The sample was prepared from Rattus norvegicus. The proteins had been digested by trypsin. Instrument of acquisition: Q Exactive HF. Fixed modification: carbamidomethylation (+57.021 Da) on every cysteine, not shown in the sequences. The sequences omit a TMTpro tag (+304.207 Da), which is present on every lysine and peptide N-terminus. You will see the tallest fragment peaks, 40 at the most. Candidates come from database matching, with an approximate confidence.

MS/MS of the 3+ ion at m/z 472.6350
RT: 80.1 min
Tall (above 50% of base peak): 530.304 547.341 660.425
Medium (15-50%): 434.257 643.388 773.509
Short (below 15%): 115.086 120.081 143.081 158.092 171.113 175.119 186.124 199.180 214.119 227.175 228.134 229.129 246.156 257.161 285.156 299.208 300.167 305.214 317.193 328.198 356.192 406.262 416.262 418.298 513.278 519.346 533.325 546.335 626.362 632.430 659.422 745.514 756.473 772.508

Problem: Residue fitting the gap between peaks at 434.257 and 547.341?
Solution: It works out to 113.084, which fits leucine or isoleucine (L/I) (residue mass 113.084).

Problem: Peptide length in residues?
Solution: 11 residues.

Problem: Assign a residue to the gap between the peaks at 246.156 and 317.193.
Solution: Spacing 71.037 -> alanine (A), residue mass 71.037.

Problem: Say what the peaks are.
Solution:
b3	660.43
y6	530.30
b2	547.34
y7	643.39
b4	773.51
b1	434.26
y1	175.12
a3	632.43
y8	756.47
y3-17	300.17
a2	519.35
y3	317.19
int. GGV	214.12
int. GGVA	285.16
a4	745.51
int. LL-28	199.18
y1-17	158.09
y2-17	229.13
int. IGG	228.13
int. IG	171.11
y6-17	513.28
y4	416.26
y2	246.16
a1	406.26
cleaved tag	305.21
int. AA-28	115.09
int. AA	143.08
int. LL	227.18
y7-17	626.36

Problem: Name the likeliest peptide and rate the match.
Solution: ELLIIGGVAAR (prob. 99%)

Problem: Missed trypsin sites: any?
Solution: It has none.

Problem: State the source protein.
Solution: ATP-dependent RNA helicase DDX1 (Ddx1, Q641Y8), residues 320 to 330.

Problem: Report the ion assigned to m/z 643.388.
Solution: The peak at m/z 643.388 belongs to y7, i.e. the last 7 residues (IGGVAAR), charge 1+.